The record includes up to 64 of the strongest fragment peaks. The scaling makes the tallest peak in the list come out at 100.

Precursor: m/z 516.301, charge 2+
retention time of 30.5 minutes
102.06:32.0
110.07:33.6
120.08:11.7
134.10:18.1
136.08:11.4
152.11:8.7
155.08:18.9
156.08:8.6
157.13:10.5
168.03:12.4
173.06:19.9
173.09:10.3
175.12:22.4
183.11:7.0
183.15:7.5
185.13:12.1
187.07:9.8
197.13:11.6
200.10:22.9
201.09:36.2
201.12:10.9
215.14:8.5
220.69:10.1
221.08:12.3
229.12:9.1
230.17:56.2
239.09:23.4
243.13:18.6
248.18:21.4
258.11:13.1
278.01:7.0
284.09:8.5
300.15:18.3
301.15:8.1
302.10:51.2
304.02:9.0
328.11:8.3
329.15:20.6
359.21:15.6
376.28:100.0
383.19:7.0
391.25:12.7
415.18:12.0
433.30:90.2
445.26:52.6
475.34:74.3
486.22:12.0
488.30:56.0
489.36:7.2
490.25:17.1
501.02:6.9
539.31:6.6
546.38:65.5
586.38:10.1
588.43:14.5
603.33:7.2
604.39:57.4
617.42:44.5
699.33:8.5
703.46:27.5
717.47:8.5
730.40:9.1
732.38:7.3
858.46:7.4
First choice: DGELALGK[TMT6plex] (almost certain, 99%)
Modifications: a TMT 6/10/11-plex tag on K8; Bond coverage: 6 of 7; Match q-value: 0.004; Taxon: Oceanidesulfovibrio marinus; Measured neutral mass: 1030.587 Da; Stretches of unproven order: D1-G2
Fragment ions: y1 376.28 | y2 433.30 | y3 546.38 | tag ion 230.17 | b3 302.10 | y4 617.42 | imm. E 102.06 | b2 173.06 | int(GEL) 300.15 | b4 415.18 | b5 486.22 | b3-H2O 284.09

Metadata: organism=Oceanidesulfovibrio marinus. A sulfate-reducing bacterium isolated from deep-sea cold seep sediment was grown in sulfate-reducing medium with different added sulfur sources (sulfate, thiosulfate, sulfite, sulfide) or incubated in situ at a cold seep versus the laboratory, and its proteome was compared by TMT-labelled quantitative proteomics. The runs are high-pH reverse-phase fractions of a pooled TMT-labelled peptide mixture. Sample conditions: run type: fraction series; strain: CS1; material: cells. Protein cleavage by trypsin. Fragmentation: HCD; instrument: Q Exactive Plus.